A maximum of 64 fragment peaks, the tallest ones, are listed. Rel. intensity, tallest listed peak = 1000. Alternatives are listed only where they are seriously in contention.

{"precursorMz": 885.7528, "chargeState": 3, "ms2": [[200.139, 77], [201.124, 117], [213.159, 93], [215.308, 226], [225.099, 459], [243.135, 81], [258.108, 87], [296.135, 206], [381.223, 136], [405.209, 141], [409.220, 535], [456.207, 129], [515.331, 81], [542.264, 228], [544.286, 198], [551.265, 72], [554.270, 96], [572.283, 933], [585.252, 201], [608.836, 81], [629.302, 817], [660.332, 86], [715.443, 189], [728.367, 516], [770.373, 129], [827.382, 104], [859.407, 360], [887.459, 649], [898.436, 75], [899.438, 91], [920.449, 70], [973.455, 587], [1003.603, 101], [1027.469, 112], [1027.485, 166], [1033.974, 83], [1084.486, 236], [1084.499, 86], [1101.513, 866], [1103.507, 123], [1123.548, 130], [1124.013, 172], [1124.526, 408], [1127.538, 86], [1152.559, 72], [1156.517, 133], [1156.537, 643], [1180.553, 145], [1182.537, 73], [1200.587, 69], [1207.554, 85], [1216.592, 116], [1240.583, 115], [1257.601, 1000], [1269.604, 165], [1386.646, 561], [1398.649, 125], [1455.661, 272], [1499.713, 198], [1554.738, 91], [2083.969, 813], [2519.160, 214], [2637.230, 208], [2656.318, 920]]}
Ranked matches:
* HSAIYPTQEELEGVQNMVSHTER (99%)
Modifications: none
Elemental formula: C112H175N33O40S
Calculated mass: 2654.2395 Da
Mass error: -1.1 ppm
Cleavages seen: 18 of 22
Residues whose order the peaks leave open: H1-S2, P6-T7, T21-R23
Fragment assignments:
225.099 → b2+
243.135 → EL internal
258.108 → QE internal
296.135 → b3+
381.223 → a4+
405.209 → y3+
409.220 → b4+
456.207 → PTQE internal
542.264 → y4+
544.286 → a5+
551.265 → y9++
554.270 → b5-H2O+
572.283 → b5+
585.252 → PTQEE internal
629.302 → y5+
728.367 → y6+
770.373 → b7+
859.407 → y7+
898.436 → b8+
973.455 → y8+
1027.485 → b9+
1033.974 → y18-NH3++
1084.486 → y9-NH3+
1101.513 → y9+
1124.013 → y19++
1156.517 → b10+
1180.553 → y20++
1200.587 → y10+
1207.554 → y21-NH3++
1240.583 → y11-NH3+
1257.601 → y11+
1269.604 → b11+
1386.646 → y12+
1398.649 → b12+
1455.661 → b13+
1499.713 → y13+
1554.738 → b14+
2083.969 → y18+

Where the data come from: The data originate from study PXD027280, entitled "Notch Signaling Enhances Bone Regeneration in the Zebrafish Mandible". Species: Danio rerio. Conditions of this sample: material: regenerating mandible tissue. Protease for the digest: trypsin. Note that the instrument was Q Exactive HF. Charge deconvolution was applied to those fragments whose charge was readable.